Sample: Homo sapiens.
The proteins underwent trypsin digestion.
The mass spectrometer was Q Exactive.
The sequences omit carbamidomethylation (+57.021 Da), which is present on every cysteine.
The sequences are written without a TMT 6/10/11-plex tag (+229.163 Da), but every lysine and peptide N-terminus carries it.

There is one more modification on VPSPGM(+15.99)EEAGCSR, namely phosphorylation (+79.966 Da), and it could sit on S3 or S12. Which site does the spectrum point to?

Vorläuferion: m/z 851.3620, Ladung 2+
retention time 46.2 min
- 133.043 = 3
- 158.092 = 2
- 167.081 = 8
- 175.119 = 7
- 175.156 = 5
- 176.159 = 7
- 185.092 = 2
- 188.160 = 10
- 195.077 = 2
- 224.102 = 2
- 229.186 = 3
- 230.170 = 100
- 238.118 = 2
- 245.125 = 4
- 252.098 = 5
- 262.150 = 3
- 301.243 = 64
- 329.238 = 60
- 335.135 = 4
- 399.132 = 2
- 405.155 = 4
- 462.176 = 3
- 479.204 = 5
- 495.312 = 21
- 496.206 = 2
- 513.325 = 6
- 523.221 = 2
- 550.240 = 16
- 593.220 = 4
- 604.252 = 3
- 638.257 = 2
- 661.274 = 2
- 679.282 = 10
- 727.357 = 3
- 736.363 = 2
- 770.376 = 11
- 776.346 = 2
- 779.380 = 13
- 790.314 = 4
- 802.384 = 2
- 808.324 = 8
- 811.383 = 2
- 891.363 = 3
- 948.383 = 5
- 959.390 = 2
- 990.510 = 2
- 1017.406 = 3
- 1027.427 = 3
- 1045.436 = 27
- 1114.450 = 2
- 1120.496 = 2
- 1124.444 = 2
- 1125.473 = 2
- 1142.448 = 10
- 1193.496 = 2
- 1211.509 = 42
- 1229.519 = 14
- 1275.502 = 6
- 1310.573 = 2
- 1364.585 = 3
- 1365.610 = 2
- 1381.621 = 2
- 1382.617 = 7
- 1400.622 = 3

A fit to y5 at 550.240, y6 at 679.282 and y7 at 808.324 is obtained with S3 and not with S12. The position is S3, as in VPS(+79.97)PGM(+15.99)EEAGCSR.

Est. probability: 0.99
Annotation: 133.043 = imm C(cam), 158.092 = y1-NH3, 175.119 = y1, 230.170 = cleaved tag, 245.125 = y2-NH3, 262.150 = y2, 301.243 = a1, 329.238 = b1, 405.155 = y3-NH3, 462.176 = y4-NH3, 479.204 = y4, 495.312 = b3-H3PO4, 550.240 = y5, 638.257 = y12-H3PO4^2+, 661.274 = y6-H2O, 679.282 = y6, 790.314 = y7-H2O, 808.324 = y7, 891.363 = y8-CH4SO, 948.383 = y9-CH4SO, 1045.436 = y10-CH4SO, 1275.502 = y12-H3PO4